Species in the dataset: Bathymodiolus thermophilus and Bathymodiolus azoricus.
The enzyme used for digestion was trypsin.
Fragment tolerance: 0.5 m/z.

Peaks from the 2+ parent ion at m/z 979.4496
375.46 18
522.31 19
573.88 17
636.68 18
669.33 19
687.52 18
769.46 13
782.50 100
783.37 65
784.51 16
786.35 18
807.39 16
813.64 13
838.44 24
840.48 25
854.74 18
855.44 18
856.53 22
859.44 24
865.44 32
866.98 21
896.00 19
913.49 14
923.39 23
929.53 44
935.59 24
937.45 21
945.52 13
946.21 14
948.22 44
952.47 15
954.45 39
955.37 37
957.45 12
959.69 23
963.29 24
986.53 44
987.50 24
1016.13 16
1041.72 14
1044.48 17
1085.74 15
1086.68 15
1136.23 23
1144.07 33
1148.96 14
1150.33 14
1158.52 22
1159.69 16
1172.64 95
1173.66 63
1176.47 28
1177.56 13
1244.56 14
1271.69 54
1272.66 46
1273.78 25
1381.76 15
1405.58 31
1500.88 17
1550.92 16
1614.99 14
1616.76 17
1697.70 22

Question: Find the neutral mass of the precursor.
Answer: The expression (m/z − 1.00728) × 2 evaluates to 1956.885 Da.

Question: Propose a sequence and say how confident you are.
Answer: NDNDDIVSVGFPYFNNK (high, 99%)

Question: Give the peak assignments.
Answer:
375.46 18 ?
522.31 19 y4
573.88 17 ?
636.68 18 ?
669.33 19 b6-H2O
687.52 18 ?
769.46 13 b7-NH3
782.50 100 y6
783.37 65 y6+i
784.51 16 ?
786.35 18 b7
807.39 16 ?
813.64 13 ?
838.44 24 ?
840.48 25 ?
854.74 18 ?
855.44 18 b8-H2O
856.53 22 ?
859.44 24 ?
865.44 32 ?
866.98 21 ?
896.00 19 ?
913.49 14 ?
923.39 23 ?
929.53 44 y7
935.59 24 ?
937.45 21 ?
945.52 13 ?
946.21 14 ?
948.22 44 ?
952.47 15 ?
954.45 39 b9-H2O
955.37 37 ?
957.45 12 ?
959.69 23 ?
963.29 24 ?
986.53 44 y8
987.50 24 y8+i
1016.13 16 ?
1041.72 14 ?
1044.48 17 ?
1085.74 15 y9
1086.68 15 ?
1136.23 23 ?
1144.07 33 ?
1148.96 14 ?
1150.33 14 ?
1158.52 22 b11-H2O
1159.69 16 b11-H2O+i
1172.64 95 y10
1173.66 63 y10+i
1176.47 28 b11
1177.56 13 b11+i
1244.56 14 ?
1271.69 54 y11
1272.66 46 y11+i
1273.78 25 ?
1381.76 15 ?
1405.58 31 ?
1500.88 17 ?
1550.92 16 ?
1614.99 14 y14
1616.76 17 ?
1697.70 22 b15

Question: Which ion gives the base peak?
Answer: m/z 782.50 is identified as y6, representing the last 6 residues (PYFNNK), charge 1+.

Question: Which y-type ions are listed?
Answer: y4, y6, y7, y8, y9, y10, y11 and y14.